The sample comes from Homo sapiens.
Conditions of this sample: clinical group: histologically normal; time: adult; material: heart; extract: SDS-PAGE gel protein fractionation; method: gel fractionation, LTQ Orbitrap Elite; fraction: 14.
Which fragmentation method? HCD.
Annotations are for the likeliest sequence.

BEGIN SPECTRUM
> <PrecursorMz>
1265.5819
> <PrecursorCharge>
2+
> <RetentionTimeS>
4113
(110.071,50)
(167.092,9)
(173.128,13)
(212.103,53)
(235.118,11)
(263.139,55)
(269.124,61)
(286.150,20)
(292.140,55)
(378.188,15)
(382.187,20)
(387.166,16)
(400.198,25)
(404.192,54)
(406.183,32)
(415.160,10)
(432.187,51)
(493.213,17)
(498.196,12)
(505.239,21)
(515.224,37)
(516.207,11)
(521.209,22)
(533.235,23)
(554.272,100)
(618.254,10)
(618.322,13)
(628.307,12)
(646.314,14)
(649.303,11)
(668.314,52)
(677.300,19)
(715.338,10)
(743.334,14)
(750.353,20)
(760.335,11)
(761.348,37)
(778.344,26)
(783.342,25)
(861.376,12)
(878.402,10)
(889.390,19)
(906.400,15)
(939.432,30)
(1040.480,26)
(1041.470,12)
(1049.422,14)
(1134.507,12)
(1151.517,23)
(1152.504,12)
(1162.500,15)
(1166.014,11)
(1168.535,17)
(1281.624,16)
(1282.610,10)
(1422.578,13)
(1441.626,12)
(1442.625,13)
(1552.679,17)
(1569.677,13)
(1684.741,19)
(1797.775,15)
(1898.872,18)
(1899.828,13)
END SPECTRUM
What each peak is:
263.139	y2 +PF
400.198	y3 +H
554.272	y5 +PG
668.314	y6 +N
783.342	y7 +D
939.432	y9 +GV
1040.480	y10 +T
1168.535	y11 +Q
1281.624	y12 +I
1684.741	y15 +DQC(cam)
1898.872	y17 +TL
382.187	y3-H2O
1151.517	y11-NH3
1552.679	y14-NH3
715.338	b7-H2O
173.128	a2
269.124	internal-PNG
292.140	internal-PGH
406.183	internal-NPGH
432.187	internal-PNGY
533.235	internal-PNGYT
646.314	internal-PNGYTL
110.071	H immonium
Peptide matches: {"VTPNGYTLDQC(cam)IQTGVDNPGHPF": 0.99}
Molecular formula: C110H164N30O37S
Calculated mass: 2529.1594 Da
Precursor error: -4.0 ppm
Matched intensity: 52%
Bonds covered: 11 of 22
Protein match: Creatine kinase S-type, mitochondrial (CKMT2, P17540)
Protein's organism: Homo sapiens
Stretches of unproven order: V1-Y6, T7-L8, D9-C11, G15-V16, P19-G20, P22-F23